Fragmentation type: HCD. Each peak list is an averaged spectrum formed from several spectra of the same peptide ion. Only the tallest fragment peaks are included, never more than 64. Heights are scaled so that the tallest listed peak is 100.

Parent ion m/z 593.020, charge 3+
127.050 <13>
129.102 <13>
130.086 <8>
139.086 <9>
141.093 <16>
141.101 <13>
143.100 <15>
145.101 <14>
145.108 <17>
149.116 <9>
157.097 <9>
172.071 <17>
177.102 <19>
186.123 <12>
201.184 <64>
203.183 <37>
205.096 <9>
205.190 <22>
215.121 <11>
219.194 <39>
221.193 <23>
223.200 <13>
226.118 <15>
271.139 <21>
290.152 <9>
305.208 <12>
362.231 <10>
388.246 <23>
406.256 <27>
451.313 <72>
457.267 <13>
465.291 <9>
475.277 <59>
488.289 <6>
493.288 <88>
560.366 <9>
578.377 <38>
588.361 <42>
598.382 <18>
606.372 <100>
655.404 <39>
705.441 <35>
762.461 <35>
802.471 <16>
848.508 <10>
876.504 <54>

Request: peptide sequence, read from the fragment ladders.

For the precursor at m/z 593.020 in charge state 3+, the neutral mass is 1776.038 Da.

y series, C-terminal residue first, counted from water plus a proton (19.018):
y1 451.313: +432.295 = K(+304.21)
y2 598.382: +147.069 = F
y3 655.404: +57.022 = G
y4 802.471: +147.067 = F
From the end of the y ladder to the whole peptide (MH+): 974.57 = an open gap

From a start of one proton (1.007), the b ions read from the N-terminal end:
b1 406.256: +405.249 = T with the terminal +304.21
b2 493.288: +87.032 = S
b3 606.372: +113.084 = L/I
b4 705.441: +99.069 = V
b5 762.461: +57.020 = G
b6 876.504: +114.043 = N

Across the two ladders, b 876.504 to the complement of y 802.471: 99.08 = V

Answer: the peptide is (itraq8)-TSIVGNVFGFK(itraq8), with calculated mass 1776.040 Da. Note that the steps do not separate L from I.

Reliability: 99%
Assigned peaks:
mz,ion
451.313,y1
598.382,y2
655.404,y3
802.471,y4
406.256,b1
493.288,b2
606.372,b3
705.441,b4
762.461,b5
876.504,b6
475.277,b2-H2O
588.361,b3-H2O
465.291,a2
578.377,a3
848.508,a6
129.102,int(VG-CO)
157.097,int(VG)
172.071,int(GN)
177.102,int(FG-CO)
205.096,int(FG)
271.139,int(VGN)
305.208,whole tag